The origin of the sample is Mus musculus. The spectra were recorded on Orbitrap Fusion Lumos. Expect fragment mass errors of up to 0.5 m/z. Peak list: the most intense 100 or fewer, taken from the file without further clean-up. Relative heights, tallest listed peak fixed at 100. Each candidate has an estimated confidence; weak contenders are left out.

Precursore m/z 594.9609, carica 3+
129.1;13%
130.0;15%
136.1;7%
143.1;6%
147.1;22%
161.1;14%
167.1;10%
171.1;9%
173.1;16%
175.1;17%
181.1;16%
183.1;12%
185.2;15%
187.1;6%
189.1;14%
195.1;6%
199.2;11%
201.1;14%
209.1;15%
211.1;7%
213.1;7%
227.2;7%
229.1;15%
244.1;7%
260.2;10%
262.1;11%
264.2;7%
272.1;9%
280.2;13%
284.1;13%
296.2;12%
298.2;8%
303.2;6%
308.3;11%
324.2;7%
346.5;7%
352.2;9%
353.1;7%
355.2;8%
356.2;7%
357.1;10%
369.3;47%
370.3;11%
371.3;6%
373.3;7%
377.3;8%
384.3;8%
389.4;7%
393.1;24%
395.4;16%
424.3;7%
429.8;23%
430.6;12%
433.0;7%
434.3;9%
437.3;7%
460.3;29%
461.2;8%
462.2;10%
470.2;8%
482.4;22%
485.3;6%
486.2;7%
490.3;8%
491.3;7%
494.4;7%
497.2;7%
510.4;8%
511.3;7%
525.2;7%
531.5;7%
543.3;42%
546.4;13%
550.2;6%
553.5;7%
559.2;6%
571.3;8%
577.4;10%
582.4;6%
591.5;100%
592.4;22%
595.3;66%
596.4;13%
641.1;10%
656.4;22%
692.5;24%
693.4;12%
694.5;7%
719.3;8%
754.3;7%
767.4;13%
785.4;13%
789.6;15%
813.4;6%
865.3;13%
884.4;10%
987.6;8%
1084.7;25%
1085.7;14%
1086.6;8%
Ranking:
#1 TSISDPPES[+79.9663]PPLLPPR - 0.99
PTMs: phosphorylation on S9
Elemental formula: C76H124N19O28P
Calculated monoisotopic mass: 1781.8601 Da
Bonds covered: 9 of 15
Taxon: Mus musculus
Precursor neutral mass: 1781.861 Da
Stretches of unproven order: T1-S2, I3-S4, D5-P7, E8-S9, P11-L12
Peak identities: {"161.1": "a2", "171.1": "b2-H2O", "175.1": "y1", "185.2": "y3++", "189.1": "b2", "272.1": "y2", "284.1": "b3-H2O", "352.2": "y3-NH3", "369.3": "y3", "370.3": "y3 13C", "389.4": "b4", "395.4": "y7++", "429.8": "y8-H3PO4++", "482.4": "y4", "494.4": "y9-H3PO4++", "543.3": "y9++", "546.4": "b10++", "577.4": "y5-H2O", "591.5": "y11-H3PO4++ or y10++", "692.5": "y6", "693.4": "y6 13C", "789.6": "y7", "987.6": "y9-H3PO4", "1084.7": "y10-H3PO4"}